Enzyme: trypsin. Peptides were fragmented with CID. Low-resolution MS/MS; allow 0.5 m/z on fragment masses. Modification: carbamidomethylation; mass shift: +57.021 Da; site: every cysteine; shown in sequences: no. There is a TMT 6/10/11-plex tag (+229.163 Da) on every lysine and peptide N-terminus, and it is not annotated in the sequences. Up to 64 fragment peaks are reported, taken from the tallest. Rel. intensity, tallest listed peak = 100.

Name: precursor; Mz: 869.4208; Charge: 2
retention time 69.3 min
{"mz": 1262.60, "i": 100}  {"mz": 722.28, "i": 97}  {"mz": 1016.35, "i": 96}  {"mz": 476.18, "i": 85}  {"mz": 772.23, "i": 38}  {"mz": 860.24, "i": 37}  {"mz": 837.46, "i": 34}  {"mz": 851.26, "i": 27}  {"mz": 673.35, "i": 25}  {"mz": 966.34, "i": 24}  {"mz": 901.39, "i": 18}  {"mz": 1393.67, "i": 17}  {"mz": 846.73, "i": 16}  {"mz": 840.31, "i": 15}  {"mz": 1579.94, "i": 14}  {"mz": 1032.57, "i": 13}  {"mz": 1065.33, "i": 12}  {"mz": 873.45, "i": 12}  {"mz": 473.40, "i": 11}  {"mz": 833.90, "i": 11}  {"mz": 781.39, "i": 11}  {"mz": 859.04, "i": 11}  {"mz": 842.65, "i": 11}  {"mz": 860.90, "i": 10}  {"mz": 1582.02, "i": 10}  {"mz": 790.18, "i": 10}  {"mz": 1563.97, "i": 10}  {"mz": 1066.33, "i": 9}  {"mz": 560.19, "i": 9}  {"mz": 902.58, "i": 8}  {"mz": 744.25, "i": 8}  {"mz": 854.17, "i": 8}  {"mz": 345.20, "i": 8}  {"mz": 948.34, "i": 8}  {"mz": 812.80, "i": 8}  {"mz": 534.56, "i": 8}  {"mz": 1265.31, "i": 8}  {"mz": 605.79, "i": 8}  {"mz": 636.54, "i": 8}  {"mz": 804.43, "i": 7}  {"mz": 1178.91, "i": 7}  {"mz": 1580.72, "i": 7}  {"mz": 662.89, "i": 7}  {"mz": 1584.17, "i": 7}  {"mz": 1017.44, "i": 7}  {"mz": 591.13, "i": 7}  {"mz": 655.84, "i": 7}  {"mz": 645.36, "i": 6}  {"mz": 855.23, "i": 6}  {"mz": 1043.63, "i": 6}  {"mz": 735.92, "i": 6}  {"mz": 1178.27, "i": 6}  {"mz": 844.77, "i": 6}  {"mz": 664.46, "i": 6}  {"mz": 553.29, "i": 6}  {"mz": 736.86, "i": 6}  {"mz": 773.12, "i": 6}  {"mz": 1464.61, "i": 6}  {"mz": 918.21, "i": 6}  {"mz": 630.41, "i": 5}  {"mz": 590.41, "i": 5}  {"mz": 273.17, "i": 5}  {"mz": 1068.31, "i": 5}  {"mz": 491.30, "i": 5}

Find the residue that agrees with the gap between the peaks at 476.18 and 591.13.
The spacing comes out at 114.95. That corresponds to aspartate (D), residue mass 115.03.

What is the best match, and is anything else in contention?
DQSLVEDMDAMVR (confident)

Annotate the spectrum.
345.20,b1+
473.40,b2+
476.18,y4+
560.19,b3+
591.13,y5+
645.36,a4+
673.35,b4+
722.28,y6+
744.25,a5+
772.23,b5+
773.12,b5+ iso1
837.46,y7+
860.24,precursor-H2O++
873.45,a6+
901.39,b6+
902.58,b6+ iso1
948.34,y8-H2O+
966.34,y8+
1016.35,b7+
1017.44,b7+ iso1
1065.33,y9+
1066.33,y9+ iso1
1262.60,b9+
1393.67,y12+
1464.61,b11+

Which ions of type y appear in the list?
y4, y5, y6, y7, y8, y9 and y12.